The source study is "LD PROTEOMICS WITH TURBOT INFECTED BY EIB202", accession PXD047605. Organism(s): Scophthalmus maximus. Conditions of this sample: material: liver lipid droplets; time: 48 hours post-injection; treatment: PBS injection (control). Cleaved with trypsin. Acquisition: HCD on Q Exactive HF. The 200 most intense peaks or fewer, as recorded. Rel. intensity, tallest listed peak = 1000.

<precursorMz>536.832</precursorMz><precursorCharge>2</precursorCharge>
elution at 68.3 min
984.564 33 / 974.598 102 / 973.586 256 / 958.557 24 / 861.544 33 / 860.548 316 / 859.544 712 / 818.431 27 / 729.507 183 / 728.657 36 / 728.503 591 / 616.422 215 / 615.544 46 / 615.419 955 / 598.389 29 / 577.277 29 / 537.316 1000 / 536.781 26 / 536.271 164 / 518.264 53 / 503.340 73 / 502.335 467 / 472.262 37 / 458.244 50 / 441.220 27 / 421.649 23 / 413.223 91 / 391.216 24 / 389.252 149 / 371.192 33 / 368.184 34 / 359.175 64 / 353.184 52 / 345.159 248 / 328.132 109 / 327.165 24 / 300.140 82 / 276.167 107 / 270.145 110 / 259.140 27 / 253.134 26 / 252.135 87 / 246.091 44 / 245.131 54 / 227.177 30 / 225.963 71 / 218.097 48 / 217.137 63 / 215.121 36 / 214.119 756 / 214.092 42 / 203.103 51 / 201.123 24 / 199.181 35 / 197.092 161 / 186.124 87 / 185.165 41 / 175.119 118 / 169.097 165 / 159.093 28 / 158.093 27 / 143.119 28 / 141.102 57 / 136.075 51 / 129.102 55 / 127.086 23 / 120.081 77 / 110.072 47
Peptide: VNMLLLLTR
Chance of being right: 99%
Chemical formula: C48H89N13O12S; Matched intensity: 69%; Bonds covered: 8 of 8; Neutral mass: 1071.649 Da
Marked peaks:
158.09 y1-NH3
175.12 y1
186.12 a2
197.09 b2-NH3
199.18 LL-CO internal
214.12 b2
215.12 b2 M+1
217.14 ML-CO internal
218.10 NM-CO internal
227.18 LL internal
245.13 ML internal
246.09 NM internal
259.14 y2-NH3
276.17 y2
328.13 b3-NH3
345.16 b3
359.18 NML internal
389.25 y3
441.22 b4-NH3
458.24 b4
472.26 NMLL internal
502.34 y4
503.34 y4 M+1
598.39 y5-NH3
615.42 y5
616.42 y5 M+1
728.50 y6
729.51 y6 M+1
859.54 y7
860.55 y7 M+1
861.54 y7 M+2
973.59 y8
974.60 y8 M+1